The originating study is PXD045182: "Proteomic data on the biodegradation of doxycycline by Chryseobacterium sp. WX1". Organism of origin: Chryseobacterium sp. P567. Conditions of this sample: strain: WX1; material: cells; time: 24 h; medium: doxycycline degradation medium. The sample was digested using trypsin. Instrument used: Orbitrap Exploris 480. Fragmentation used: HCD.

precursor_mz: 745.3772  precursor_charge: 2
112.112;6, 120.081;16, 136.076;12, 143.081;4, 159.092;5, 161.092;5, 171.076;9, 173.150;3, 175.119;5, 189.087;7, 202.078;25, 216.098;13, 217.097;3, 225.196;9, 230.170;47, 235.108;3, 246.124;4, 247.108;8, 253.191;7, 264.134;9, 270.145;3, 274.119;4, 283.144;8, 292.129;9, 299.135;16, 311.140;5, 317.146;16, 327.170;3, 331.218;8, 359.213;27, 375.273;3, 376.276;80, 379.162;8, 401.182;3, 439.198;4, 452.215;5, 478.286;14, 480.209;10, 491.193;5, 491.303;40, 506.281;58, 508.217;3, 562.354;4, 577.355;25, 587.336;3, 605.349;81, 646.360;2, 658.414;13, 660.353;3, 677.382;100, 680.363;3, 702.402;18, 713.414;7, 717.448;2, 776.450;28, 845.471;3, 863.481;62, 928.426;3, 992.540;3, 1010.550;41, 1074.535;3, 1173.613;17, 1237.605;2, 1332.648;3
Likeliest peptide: TSQYFSVWDK[+229.1629]
Estimated probability: 0.99
Calculated monoisotopic mass: 1488.7452 Da | Error: -3.6 ppm | Share of listed intensity explained: 62% | Bonds covered: 8 of 9 | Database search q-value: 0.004 | Measured neutral mass: 1488.740 Da | Order taken from the database: T1-S2
Fragment annotation: F immonium = 120.081; Y immonium = 136.076; W immonium = 159.092; a2 = 161.092; b2-18 = 171.076; b2 = 189.087; internal SQ = 216.098; internal FS-18 = 217.097; cleaved tag = 230.170; internal FS = 235.108; internal QY-28 = 264.134; internal YF-28 = 283.144; internal QY = 292.129; b3-18 = 299.135; internal YF = 311.140; b3 = 317.146; y1 = 376.276; internal SQY = 379.162; internal VWD = 401.182; internal QYF = 439.198; a4 = 452.215; b4 = 480.209; y2 = 491.303; y3-17 = 660.353; y3 = 677.382; y4 = 776.450; y5-18 = 845.471; y5 = 863.481; y6-18 = 992.540; y6 = 1010.550; y7 = 1173.613